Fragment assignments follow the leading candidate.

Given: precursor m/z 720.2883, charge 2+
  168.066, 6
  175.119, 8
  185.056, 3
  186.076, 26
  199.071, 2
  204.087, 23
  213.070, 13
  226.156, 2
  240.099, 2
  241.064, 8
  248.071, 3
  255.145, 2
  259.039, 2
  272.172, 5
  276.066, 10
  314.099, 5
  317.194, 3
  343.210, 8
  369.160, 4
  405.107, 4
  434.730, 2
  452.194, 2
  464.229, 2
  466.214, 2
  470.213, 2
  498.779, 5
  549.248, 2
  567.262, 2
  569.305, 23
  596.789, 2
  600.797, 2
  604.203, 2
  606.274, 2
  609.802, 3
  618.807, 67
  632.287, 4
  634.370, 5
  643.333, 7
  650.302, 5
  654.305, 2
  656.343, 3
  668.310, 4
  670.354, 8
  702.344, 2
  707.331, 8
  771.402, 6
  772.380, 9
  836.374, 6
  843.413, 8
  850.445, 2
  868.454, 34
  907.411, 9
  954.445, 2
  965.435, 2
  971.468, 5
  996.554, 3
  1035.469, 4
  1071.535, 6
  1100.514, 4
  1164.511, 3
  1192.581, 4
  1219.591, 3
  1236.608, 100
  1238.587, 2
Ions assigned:
m/z 175.119: y1
m/z 317.194: y3
m/z 464.229: y4
m/z 707.331: y6
m/z 836.374: y7
m/z 907.411: y8
m/z 1035.469: y9
m/z 1164.511: y10
m/z 276.066: b2
m/z 405.107: b3
m/z 604.203: b5
m/z 643.333: y6-CH4SO
m/z 772.380: y7-CH4SO
m/z 843.413: y8-CH4SO
m/z 971.468: y9-CH4SO
m/z 1100.514: y10-CH4SO
m/z 248.071: a2
Assignment: DC[Carbamidomethyl]EQAEGWM[Oxidation]AAR
Estimated confidence: probable, 90%
Lower-ranked matches: none
Chemical formula: C57H86N18O22S2
Calculated mass: 1438.5605 Da
Error: +1.0 ppm
Share of listed intensity explained: 18%
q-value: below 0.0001
Neutral mass: 1438.562 Da

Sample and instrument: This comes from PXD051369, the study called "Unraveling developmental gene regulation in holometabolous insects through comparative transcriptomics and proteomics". Taxonomy: Bombyx mori. Sample details: material: whole animal; time: pupa, day 3 post-pupation; stage: pupa. For digestion, trypsin was used. The peptide ions were fragmented by HCD; the mass spectrometer was Orbitrap Exploris 480.